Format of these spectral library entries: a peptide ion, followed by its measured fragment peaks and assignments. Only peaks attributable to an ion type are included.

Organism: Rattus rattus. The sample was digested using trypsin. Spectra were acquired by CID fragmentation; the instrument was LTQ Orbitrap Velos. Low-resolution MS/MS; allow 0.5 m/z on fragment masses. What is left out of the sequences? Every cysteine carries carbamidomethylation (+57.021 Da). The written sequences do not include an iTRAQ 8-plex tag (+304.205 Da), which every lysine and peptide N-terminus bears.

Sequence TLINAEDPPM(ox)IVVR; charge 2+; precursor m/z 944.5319
<peaks>
pk 406.37 0.03 b1,
pk 519.39 0.05 b2,
pk 604.53 0.03 a3,
pk 632.54 0.08 b3,
pk 718.45 0.04 a4,
pk 746.60 0.06 b4,
pk 747.57 0.02 b4 13C,
pk 809.62 0.02 y7-H2O,
pk 817.65 0.04 b5,
pk 827.61 0.82 y7,
pk 828.58 0.30 y7 13C,
pk 946.63 0.03 b6,
pk 1043.65 0.06 b7-H2O,
pk 1061.66 1.00 b7,
pk 1062.61 0.36 b7 13C,
pk 1256.63 0.03 y11,
pk 1257.65 0.02 y11 13C
</peaks>
Confidence in the match: confident, 99%